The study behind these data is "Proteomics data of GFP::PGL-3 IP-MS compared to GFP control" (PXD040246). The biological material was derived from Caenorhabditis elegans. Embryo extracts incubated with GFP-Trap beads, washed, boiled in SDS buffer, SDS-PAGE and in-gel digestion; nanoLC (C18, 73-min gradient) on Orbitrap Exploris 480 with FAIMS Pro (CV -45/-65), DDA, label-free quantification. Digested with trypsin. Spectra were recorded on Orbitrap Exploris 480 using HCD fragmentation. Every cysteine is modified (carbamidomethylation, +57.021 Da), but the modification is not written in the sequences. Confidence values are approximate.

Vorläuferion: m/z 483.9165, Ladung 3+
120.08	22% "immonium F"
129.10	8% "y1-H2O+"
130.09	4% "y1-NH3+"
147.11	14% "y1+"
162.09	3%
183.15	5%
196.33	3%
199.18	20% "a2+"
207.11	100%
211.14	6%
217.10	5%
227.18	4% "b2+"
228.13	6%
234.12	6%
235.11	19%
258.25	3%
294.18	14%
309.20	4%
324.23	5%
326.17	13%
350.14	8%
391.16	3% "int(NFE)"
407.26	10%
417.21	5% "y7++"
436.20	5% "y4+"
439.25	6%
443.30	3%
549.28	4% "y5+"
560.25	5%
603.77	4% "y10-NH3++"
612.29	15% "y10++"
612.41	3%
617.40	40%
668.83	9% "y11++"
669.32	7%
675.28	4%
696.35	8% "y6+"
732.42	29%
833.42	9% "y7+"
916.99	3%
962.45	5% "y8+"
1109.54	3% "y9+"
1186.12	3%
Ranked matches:
* ILNFEHFLSSDK | confident
Modified residues: none | Calculated mass: 1448.7300 Da | Precursor error: -1.6 ppm | Explained intensity: 31% | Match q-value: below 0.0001 | Neutral mass: 1448.728 Da